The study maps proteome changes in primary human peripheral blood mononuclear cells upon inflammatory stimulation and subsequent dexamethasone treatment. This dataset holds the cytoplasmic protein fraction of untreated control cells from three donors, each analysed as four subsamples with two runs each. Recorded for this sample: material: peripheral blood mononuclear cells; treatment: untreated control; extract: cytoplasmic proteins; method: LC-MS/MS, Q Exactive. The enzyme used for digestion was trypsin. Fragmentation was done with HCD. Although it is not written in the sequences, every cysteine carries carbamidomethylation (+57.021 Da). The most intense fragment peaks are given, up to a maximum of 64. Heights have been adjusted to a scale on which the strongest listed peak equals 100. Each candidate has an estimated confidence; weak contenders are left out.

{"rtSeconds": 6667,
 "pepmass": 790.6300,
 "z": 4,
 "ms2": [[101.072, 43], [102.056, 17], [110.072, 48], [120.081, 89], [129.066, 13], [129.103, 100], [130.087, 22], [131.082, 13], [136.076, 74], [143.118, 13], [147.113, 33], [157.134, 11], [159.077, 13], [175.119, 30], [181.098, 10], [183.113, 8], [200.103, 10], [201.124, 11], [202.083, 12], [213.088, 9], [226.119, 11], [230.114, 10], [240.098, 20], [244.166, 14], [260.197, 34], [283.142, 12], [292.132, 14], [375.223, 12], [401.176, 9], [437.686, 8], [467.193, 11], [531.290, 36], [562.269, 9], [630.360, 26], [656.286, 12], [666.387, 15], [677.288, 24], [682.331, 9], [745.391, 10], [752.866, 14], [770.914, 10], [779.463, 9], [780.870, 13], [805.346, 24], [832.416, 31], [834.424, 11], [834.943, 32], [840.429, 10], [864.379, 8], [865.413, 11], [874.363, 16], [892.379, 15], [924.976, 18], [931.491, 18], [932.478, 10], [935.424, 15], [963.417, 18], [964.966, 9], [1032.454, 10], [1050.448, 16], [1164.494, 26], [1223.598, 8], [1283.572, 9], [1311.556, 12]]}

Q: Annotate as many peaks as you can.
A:
m/z 147.113: y1
m/z 260.197: y2
m/z 375.223: y3
m/z 666.387: y5
m/z 779.463: y6
m/z 924.976: y15²⁺
m/z 401.176: b3
m/z 677.288: b5
m/z 805.346: b6
m/z 892.379: b7
m/z 963.417: b8
m/z 1050.448: b9
m/z 1164.494: b10
m/z 1311.556: b11
m/z 656.286: b11²⁺
m/z 129.103: y1-H2O
m/z 130.087: y1-NH3
m/z 770.914: y13-NH3²⁺
m/z 834.943: y14-NH3²⁺
m/z 874.363: b7-H2O
m/z 437.686: b7-H2O²⁺
m/z 864.379: a7
m/z 935.424: a8
m/z 1283.572: a11
m/z 131.082: SA-CO internal
m/z 159.077: SA internal
m/z 200.103: QA internal
m/z 202.083: SN internal
m/z 292.132: YQ internal
m/z 101.072: immonium Q
m/z 102.056: immonium E
m/z 110.072: immonium H
m/z 120.081: immonium F
m/z 136.076: immonium Y

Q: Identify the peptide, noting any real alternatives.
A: DERFEQSASNFYQQQAEGHKLYKDLK
Certainty: highly likely, 90%

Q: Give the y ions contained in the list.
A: y1, y2, y3, y5, y6 and y15.

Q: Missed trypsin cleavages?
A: The missed-cleavage count is 3, with no cut after R3, K20 and K23.

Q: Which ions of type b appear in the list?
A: b3, b5, b6, b7, b8, b9, b10 and b11.

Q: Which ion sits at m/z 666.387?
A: That's y5 at m/z 666.387, in other words the last 5 residues (YKDLK), charge 1+.